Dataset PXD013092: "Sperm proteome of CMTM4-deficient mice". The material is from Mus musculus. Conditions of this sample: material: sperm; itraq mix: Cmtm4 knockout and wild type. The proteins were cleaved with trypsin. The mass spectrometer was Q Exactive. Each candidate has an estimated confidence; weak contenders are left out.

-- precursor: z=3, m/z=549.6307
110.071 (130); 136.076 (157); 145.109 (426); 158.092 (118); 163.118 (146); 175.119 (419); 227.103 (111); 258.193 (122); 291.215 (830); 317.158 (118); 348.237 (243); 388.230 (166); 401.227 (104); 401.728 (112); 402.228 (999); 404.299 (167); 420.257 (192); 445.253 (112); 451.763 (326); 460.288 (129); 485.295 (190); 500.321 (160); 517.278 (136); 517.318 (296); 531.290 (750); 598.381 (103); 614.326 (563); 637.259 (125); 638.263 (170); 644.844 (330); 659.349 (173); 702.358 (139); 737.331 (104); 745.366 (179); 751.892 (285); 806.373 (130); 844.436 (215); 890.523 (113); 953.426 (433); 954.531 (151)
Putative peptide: [iTRAQ4plex]-VDGK[iTRAQ4plex]DVMPEVNR
Assignment confidence: 99%
PTMs: an iTRAQ 4-plex tag on the N-terminus and an iTRAQ 4-plex tag on K4
Theoretical neutral mass: 1645.8701 Da
Precursor error: +0.1 ppm
Explained intensity: 42%
Order taken from the database: G3-D5, V10-N11
Assignments: 145.109 cleaved tag; 158.092 y1-17; 175.119 y1; 388.230 y3; 402.228 b5(2+); 445.253 internal DGK[iTRAQ4plex]; 451.763 b6(2+); 517.278 y4; 614.326 y5; 644.844 y10(2+); 702.358 y11(2+); 745.366 y6; 844.436 y7